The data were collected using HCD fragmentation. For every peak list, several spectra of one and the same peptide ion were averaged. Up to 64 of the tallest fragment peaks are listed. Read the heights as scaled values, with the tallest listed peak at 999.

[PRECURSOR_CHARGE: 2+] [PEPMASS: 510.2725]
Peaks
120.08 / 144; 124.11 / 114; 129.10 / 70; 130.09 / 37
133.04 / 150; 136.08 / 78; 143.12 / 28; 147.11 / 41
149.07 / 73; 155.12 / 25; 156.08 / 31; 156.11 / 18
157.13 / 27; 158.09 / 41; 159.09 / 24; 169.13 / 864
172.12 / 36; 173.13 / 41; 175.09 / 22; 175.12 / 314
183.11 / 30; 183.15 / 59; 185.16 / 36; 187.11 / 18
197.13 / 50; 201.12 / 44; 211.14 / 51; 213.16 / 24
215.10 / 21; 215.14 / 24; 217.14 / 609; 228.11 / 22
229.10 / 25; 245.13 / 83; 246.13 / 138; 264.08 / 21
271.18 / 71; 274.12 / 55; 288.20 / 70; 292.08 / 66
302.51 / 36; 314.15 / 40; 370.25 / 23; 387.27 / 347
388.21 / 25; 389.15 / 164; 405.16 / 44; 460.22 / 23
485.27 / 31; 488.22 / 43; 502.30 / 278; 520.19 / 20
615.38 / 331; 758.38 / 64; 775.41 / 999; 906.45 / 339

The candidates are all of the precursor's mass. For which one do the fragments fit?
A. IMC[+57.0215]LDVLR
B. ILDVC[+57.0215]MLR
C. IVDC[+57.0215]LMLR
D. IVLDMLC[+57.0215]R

Answer: A
A count of matched b and y ions gives 10 for A, 3 for B, 5 for C and 3 for D.

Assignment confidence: confident, 99%
Matched peaks: 133.04 (Imm-C(cam)); 158.09 (y1-NH3); 175.12 (y1); 185.16 (internal-VL-CO); 187.11 (internal-DV-CO); 213.16 (internal-VL); 215.10 (internal-DV); 217.14 (a2); 245.13 (b2); 246.13 (internal-C[+57.0215]L-CO); 264.08 (internal-MC[+57.0215]-CO); 271.18 (y2-NH3); 274.12 (internal-C[+57.0215]L); 288.20 (y2); 292.08 (internal-MC[+57.0215]); 370.25 (y3-NH3); 387.27 (y3); 388.21 (y6²⁺); 389.15 (internal-C[+57.0215]LD); 405.16 (b3); 485.27 (y4-NH3); 488.22 (internal-C[+57.0215]LDV); 502.30 (y4); 520.19 (internal-MC[+57.0215]LD); 615.38 (y5); 758.38 (y6-NH3); 775.41 (y6); 906.45 (y7)